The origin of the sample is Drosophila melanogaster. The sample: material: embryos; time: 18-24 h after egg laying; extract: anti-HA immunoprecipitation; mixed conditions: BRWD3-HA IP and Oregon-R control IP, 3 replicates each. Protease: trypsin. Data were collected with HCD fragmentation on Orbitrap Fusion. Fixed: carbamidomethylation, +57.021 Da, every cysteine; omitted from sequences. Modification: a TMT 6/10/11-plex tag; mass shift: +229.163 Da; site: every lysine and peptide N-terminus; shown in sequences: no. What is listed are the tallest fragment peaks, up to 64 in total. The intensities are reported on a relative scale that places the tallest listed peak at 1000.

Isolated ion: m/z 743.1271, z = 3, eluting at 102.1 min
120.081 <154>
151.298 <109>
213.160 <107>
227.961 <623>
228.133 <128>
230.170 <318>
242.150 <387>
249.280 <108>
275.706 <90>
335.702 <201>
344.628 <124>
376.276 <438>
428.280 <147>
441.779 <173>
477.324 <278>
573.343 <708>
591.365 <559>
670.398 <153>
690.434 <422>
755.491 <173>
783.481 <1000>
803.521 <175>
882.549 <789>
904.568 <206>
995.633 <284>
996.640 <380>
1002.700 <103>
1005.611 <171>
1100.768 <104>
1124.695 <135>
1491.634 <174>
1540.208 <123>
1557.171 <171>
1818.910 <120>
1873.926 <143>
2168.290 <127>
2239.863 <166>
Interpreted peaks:
m/z 213.160: LV internal
m/z 228.133: QV internal
m/z 230.170: cleaved tag
m/z 242.150: LQ internal
m/z 376.276: y1
m/z 477.324: y2
m/z 573.343: b3
m/z 591.365: y3
m/z 670.398: b4
m/z 690.434: y4
m/z 755.491: a5
m/z 783.481: b5
m/z 803.521: y5
m/z 882.549: b6
m/z 904.568: y6
m/z 995.633: b7
m/z 1005.611: y7
Sequence: TLEPLVLQVTTLVNTK (secure, 99%)
Theoretical neutral mass: 2226.3605 Da; Precursor error: -0.4 ppm; Matched intensity: 64%; Bonds covered: 12 of 15; Order not fixed by the main ion series: T1-E3, Q8-V9